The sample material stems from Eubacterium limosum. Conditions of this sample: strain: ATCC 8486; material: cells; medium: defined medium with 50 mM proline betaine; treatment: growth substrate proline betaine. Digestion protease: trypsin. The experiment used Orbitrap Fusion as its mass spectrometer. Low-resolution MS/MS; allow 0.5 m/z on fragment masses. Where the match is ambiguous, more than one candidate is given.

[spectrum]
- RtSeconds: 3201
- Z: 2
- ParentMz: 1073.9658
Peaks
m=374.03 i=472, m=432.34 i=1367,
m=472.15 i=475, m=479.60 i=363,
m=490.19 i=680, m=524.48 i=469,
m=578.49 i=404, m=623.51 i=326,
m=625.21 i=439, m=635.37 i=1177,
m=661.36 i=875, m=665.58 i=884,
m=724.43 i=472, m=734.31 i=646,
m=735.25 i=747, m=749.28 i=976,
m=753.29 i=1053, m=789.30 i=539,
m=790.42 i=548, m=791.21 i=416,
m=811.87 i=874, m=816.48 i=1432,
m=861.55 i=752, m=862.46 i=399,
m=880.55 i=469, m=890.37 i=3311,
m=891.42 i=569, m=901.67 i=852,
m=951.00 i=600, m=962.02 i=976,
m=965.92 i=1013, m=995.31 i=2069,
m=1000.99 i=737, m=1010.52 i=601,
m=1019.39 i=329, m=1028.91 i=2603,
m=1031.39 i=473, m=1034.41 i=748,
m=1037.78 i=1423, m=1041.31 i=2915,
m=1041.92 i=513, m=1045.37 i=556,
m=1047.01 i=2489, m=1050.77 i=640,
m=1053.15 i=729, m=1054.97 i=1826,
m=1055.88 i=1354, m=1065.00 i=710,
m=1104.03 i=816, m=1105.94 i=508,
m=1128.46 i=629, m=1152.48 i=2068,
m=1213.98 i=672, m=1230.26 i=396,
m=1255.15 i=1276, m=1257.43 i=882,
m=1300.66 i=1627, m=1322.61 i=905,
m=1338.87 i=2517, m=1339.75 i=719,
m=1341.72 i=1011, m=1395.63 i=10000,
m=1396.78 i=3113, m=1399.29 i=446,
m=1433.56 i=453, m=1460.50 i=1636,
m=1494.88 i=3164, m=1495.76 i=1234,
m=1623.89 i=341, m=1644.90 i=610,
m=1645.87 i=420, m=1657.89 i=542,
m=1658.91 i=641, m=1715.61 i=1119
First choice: EAC[Carbamidomethyl]EYVGADDFTTNAAEGVK - 99%
Precursor mass error: +0.5 ppm
Stretches of unproven order: E1-E4, A8-D9, T13-A16, E17-K20
Ions assigned:
432.34: y4
789.30: y8
890.37: y9
1037.78: y10
1152.48: y11
1338.87: y13
1395.63: y14
1494.88: y15
1657.89: y16
490.19: b4
995.31: b9
1257.43: b11
1715.61: b16
1019.39: y10-18
472.15: b4-18
635.37: b5-18
734.31: b6-18
625.21: a5
724.43: a6
1065.00: precursor-18^2+
891.42: y9 iso1
1339.75: y13 iso1
1396.78: y14 iso1
1495.76: y15 iso1
1658.91: y16 iso1